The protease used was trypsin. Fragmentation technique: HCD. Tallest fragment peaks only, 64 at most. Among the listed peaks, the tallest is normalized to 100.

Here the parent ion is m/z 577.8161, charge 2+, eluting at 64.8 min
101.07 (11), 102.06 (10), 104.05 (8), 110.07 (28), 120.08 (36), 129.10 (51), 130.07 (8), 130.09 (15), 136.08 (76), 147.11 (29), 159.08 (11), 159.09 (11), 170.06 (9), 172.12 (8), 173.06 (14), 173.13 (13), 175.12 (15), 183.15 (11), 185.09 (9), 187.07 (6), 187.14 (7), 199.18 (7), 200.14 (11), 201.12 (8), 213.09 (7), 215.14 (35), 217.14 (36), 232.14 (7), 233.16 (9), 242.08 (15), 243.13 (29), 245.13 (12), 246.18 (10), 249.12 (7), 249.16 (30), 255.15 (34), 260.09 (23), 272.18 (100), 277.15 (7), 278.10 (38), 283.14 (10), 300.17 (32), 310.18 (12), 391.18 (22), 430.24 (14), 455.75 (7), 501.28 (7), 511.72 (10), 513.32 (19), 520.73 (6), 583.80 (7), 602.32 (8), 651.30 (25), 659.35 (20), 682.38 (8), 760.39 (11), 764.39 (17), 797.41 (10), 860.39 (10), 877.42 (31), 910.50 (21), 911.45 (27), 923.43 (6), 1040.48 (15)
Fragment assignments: y1-H2O (129.10); a2 (217.14); y1 (147.11); imm H (110.07); y8 (910.50); y1-NH3 (130.09); b2 (245.13); y2 (246.18); y7 (797.41); imm E (102.06); imm M (104.05); y6 (682.38); y8^2 (455.75)
Best match: MILDHEGLVK
Probability correct: 0.80
Alternatives: another sequence or form (confidence 0.20)